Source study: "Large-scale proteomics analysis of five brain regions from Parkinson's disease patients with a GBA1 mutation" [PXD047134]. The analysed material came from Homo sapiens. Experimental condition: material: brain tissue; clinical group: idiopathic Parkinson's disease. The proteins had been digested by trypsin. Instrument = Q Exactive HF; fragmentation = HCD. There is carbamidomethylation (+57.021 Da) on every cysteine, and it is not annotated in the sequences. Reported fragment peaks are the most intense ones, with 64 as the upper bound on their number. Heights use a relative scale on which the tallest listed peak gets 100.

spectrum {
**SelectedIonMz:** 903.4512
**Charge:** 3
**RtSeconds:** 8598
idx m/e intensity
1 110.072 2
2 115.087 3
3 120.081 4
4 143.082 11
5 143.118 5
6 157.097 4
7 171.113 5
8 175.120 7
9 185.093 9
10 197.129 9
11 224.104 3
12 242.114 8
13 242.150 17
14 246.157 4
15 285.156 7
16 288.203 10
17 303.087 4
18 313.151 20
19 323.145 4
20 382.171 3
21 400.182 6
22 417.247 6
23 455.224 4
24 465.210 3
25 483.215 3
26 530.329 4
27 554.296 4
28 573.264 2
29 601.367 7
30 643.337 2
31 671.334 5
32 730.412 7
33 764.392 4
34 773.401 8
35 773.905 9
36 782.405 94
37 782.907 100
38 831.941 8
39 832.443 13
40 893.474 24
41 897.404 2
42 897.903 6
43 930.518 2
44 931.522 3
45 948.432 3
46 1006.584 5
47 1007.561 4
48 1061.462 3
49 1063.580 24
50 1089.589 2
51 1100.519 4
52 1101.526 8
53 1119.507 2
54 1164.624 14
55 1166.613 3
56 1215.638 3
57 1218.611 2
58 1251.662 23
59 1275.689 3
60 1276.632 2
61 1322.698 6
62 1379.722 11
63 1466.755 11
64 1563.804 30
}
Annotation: 1089.589 = y10 | 1218.611 = y11 +E | 323.145 = b3 +GQH | 110.072 = Imm-H | 120.081 = Imm-F
Proposed peptide: GQHLGEQLGFEFFETSAKDNINVK - 60%; or something unlisted - 40%
Neutral mass: 2707.332 Da
Probably mixed in: AAVPSGASTGIYEALELR (2+, m/z 902.98): 143.082 = b2 | 175.120 = y1 | 242.150 = b3 | 288.203 = y2 | 417.247 = y3 | 530.329 = y4 | 554.296 = b7 | 601.367 = y5 | 730.412 = y6 | 893.474 = y7 | 1063.580 = y9 | 1164.624 = y10 | 1251.662 = y11 | 1322.698 = y12 | 1379.722 = y13 | 1466.755 = y14 | 1563.804 = y15